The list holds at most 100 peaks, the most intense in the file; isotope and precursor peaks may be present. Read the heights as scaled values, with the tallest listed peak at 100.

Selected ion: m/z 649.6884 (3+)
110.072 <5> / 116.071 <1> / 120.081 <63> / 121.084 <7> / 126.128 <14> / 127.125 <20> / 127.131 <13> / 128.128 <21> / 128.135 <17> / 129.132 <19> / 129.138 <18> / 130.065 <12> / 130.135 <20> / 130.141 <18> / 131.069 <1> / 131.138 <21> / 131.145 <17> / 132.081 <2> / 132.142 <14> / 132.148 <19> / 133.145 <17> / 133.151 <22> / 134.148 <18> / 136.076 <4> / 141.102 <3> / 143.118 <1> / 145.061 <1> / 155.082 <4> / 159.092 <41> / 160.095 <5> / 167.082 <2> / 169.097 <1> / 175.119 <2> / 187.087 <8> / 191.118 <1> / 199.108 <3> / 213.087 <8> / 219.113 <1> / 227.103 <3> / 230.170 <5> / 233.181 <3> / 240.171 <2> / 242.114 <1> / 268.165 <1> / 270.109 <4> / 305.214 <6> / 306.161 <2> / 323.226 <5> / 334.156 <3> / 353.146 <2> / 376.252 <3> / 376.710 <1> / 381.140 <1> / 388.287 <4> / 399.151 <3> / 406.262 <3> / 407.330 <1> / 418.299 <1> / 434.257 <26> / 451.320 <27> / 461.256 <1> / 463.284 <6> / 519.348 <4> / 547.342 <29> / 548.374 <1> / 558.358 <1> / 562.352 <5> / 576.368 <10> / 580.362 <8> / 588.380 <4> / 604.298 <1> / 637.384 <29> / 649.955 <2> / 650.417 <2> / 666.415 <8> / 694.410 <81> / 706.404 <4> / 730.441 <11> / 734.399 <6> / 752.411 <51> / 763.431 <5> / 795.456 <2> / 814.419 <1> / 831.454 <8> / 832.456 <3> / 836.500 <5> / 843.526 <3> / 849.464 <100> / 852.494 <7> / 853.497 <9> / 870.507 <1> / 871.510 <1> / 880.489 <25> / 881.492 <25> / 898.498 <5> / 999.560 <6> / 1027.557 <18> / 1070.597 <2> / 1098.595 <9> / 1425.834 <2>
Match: [TMTpro]-EIFWFAPN[Deamidated]GEK[TMTpro]
Reliability: 99%
Modifications: a TMTpro tag on the N-terminus, deamidation on N8 and a TMTpro tag on K11; Formula: C81[13C]14H137N15[15N]4O24; Explained intensity: 85%; Cleavages seen: 10 of 10; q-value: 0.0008; Protein match: Neural cell adhesion molecule 1 (NCAM1, A0A9F5MQT0); Protein positions: 49-59; Species: Python bivittatus; Neutral mass: 1946.043 Da
Fragment matches:
m/z 120.081: immonium F
m/z 121.084: immonium F isotope
m/z 126.128: tag reporter
m/z 127.125: tag reporter
m/z 127.131: tag reporter
m/z 128.128: tag reporter
m/z 128.135: tag reporter
m/z 129.132: tag reporter
m/z 129.138: tag reporter
m/z 130.135: tag reporter
m/z 130.141: tag reporter
m/z 131.138: tag reporter
m/z 131.145: tag reporter
m/z 132.142: tag reporter
m/z 132.148: tag reporter
m/z 133.145: tag reporter
m/z 133.151: tag reporter
m/z 134.148: tag reporter
m/z 141.102: internal-AP-28
m/z 159.092: immonium W
m/z 160.095: immonium W isotope
m/z 169.097: internal-AP
m/z 191.118: internal-FA-28
m/z 213.087: internal-PN[Deamidated]
m/z 219.113: internal-FA
m/z 270.109: internal-PN[Deamidated]G
m/z 305.214: tag ion
m/z 306.161: internal-FW-28
m/z 334.156: internal-FW
m/z 376.710: y4^2
m/z 399.151: internal-PN[Deamidated]GE
m/z 406.262: a1
m/z 434.257: b1
m/z 451.320: y1
m/z 519.348: a2
m/z 547.342: b2
m/z 562.352: y2-18
m/z 580.362: y2
m/z 637.384: y3
m/z 666.415: a3
m/z 694.410: b3
m/z 734.399: y4-18
m/z 752.411: y4
m/z 831.454: y5-18
m/z 832.456: y5-18 isotope
m/z 849.464: y5
m/z 852.494: a4
m/z 880.489: b4
m/z 881.492: b4 isotope
m/z 999.560: a5
m/z 1027.557: b5
m/z 1070.597: a6
m/z 1098.595: b6

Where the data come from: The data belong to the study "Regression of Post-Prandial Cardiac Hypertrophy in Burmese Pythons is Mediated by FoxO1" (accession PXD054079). The origin of the sample is Python bivittatus. Sample conditions: material: heart ventricle tissue; mixed: pooled feeding timepoints (TMT multiplex). Digestion protease: trypsin. Recorded on Q Exactive HF-X. Where isotope peaks gave a fragment's charge, it was converted to its singly charged m/z.